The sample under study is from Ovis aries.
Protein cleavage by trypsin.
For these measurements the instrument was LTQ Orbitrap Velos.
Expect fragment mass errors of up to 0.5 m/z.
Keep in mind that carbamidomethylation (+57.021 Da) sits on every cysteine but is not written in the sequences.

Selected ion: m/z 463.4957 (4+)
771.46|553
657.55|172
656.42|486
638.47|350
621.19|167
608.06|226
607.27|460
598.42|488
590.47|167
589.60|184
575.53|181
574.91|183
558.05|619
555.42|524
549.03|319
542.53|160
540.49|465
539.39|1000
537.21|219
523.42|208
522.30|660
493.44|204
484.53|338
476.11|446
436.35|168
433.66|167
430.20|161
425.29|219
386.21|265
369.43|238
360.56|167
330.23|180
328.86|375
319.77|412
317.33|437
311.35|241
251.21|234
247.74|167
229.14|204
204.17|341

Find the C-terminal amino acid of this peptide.
Lysine (K).

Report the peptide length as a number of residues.
Peptide length = 17 residues.

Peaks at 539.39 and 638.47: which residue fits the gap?
A difference of 99.08 is observed; it matches valine (V), residue mass 99.07.

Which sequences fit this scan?
KDGTHVVETLDTTHIGK, secure, 99%

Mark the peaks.
204.17 y2 | 317.33 y3 | 555.42 y5 | 656.42 y6 | 328.86 y6^2+ | 771.46 y7 | 493.44 y9^2+ | 558.05 y10^2+ | 607.27 y11^2+ | 539.39 b5 | 638.47 b6 | 319.77 b6^2+ | 369.43 b7^2+ | 484.53 b9^2+ | 598.42 b11^2+ | 436.35 y4-H2O | 522.30 b5-NH3 | 589.60 b11-H2O^2+ | 523.42 b5-NH3 M+1 | 540.49 b5 M+1 | 657.55 y6 M+1

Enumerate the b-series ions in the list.
b5, b6, b7, b9 and b11.

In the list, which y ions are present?
y2, y3, y5, y6, y7, y9, y10 and y11.

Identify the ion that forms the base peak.
Assignment for m/z 539.39: b5, i.e. the first 5 residues (KDGTH), charge 1+.